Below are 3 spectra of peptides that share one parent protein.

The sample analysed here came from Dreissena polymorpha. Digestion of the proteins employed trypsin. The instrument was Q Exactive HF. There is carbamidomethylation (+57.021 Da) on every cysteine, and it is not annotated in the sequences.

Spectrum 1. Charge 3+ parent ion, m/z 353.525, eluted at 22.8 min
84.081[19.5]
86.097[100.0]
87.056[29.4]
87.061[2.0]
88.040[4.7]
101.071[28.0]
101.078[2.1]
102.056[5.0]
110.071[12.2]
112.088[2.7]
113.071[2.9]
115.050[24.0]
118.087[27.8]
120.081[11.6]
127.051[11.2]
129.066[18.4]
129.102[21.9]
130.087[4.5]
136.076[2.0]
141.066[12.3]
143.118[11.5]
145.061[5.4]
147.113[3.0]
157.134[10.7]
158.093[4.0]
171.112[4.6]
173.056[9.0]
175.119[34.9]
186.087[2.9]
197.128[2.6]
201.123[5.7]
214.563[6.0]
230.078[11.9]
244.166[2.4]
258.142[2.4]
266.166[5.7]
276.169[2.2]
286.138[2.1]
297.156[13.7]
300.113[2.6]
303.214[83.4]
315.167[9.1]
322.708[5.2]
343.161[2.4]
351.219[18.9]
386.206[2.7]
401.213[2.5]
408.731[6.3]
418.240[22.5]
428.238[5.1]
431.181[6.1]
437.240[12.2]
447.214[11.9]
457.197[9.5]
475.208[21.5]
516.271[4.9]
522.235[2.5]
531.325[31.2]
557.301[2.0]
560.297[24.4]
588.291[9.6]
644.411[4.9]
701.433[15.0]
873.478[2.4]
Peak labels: 175.119 -> y(1), 303.214 -> y(2), 418.240 -> y(3), 531.325 -> y(4), 266.166 -> y(4)++, 644.411 -> y(5), 322.708 -> y(5)++, 701.433 -> y(6), 351.219 -> y(6)++, 408.731 -> y(7)++, 873.478 -> y(8), 437.240 -> y(8)++, 115.050 -> b(2), 186.087 -> b(3), 401.213 -> y(3)-NH3, 428.238 -> y(8)-H2O++, 87.056 -> a(2), 158.093 -> a(3), 101.071 -> int. GA-CO, 129.066 -> int. GA, 143.118 -> int. GL-CO, 145.061 -> int. GD-CO, 171.112 -> int. GL, 173.056 -> int. GD, 230.078 -> int. GDG, 286.138 -> int. DGL, 343.161 -> int. GDGL, 84.081 -> imm K-NH3, 86.097 -> imm L/I, 88.040 -> imm D, 112.088 -> imm R-NH3
Candidate: GGAGDGLIDKR 99%

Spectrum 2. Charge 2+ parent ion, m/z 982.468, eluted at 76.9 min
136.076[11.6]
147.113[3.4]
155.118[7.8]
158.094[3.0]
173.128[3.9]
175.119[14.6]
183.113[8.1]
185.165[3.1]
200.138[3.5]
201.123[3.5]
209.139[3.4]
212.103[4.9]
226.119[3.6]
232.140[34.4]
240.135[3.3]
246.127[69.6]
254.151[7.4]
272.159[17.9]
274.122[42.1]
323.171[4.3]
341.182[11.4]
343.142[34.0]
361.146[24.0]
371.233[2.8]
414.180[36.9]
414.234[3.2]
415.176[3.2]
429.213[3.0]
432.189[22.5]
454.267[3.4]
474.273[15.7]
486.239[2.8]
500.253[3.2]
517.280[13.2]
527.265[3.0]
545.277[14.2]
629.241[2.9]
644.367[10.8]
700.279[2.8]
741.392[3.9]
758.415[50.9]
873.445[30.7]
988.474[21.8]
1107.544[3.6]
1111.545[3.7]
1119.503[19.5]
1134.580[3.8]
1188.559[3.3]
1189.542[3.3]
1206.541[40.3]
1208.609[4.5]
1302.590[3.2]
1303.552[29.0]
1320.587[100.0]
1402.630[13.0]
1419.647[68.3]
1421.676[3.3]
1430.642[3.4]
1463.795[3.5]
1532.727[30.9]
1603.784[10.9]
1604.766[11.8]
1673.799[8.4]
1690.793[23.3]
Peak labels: 175.119 -> y(1), 232.140 -> y(2), 474.273 -> y(4), 644.367 -> y(6), 758.415 -> y(7), 873.445 -> y(8), 988.474 -> y(9), 1119.503 -> y(10), 1206.541 -> y(11), 1320.587 -> y(12), 1419.647 -> y(13), 1532.727 -> y(14), 1603.784 -> y(15), 1690.793 -> y(16), 274.122 -> b(2), 432.189 -> b(4), 545.277 -> b(5), 158.094 -> y(1)-NH3, 741.392 -> y(7)-NH3, 1302.590 -> y(12)-H2O, 1402.630 -> y(13)-NH3, 1673.799 -> y(16)-NH3, 343.142 -> b(3)-H2O, 414.180 -> b(4)-H2O, 527.265 -> b(5)-H2O, 1303.552 -> b(12)-NH3, 246.127 -> a(2), 517.280 -> a(5), 173.128 -> int. LS-CO, 183.113 -> int. LS-H2O, 201.123 -> int. LS, 254.151 -> int. LSA-H2O, 272.159 -> int. LSA, 414.234 -> int. LVNS
Candidate: CLSALVNSMDDNGLLEGR 99%

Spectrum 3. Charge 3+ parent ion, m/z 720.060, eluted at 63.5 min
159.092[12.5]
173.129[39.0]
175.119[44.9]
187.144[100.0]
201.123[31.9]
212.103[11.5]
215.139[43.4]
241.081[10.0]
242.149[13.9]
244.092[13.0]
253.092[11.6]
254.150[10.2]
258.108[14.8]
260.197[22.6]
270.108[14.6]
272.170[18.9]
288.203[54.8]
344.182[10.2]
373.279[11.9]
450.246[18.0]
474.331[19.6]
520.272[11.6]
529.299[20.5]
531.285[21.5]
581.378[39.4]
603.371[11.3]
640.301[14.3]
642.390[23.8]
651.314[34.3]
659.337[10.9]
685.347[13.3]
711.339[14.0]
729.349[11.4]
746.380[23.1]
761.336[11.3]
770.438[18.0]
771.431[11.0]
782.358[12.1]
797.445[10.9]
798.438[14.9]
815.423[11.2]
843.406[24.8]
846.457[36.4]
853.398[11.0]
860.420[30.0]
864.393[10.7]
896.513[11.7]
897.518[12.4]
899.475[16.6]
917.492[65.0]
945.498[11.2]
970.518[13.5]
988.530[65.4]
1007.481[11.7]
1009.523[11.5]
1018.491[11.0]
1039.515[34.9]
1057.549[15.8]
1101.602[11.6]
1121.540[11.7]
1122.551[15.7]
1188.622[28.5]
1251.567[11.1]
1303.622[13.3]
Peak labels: 260.197 -> y(2), 373.279 -> y(3), 187.144 -> y(3)++, 474.331 -> y(4), 603.371 -> y(5), 846.457 -> y(7), 917.492 -> y(8), 988.530 -> y(9), 1101.602 -> y(10), 215.139 -> b(2), 529.299 -> b(5), 642.390 -> b(6), 770.438 -> b(7), 899.475 -> b(8), 450.246 -> b(8)++, 970.518 -> b(9), 1057.549 -> b(10), 520.272 -> b(10)-H2O++, 258.108 -> int. AAD
Candidate: TLKGEIQEASLAADQETILK 99%
Probably mixed in: TLEAAM[Oxidation]CLENFNSQNIER, charge 3, m/z 719.33; its peaks: 175.119 -> y(1), 344.182 -> b(3), 531.285 -> y(4), 746.380 -> y(6), 860.420 -> y(7), 1121.540 -> y(9)

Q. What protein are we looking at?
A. Transglutaminase-like domain-containing protein (DPMN_180250, A0A9D4EDV7).

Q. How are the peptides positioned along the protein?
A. CLSALVNSMDDNGLLEGR (265-282), TLKGEIQEASLAADQETILK (573-592), GGAGDGLIDKR (756-766).

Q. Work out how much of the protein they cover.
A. 49 of 839 residues (6%).